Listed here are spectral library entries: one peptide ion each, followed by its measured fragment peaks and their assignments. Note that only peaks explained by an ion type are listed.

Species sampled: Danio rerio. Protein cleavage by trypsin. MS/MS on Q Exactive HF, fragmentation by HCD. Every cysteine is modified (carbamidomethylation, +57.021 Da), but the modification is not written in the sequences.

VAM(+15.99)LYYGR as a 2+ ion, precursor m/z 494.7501
136.076(100%) [Y immonium] 143.118(22%) [a2] 171.113(18%) [b2] 175.119(17%) [y1] 232.141(30%) [y2]
318.148(8%) [b3] 395.204(10%) [y3] 558.266(26%) [y4] 671.353(34%) [y5] 754.388(14%) [y6-CH4SO]
818.386(8%) [y6] 889.430(8%) [y7]
Estimated confidence: almost certain, 99%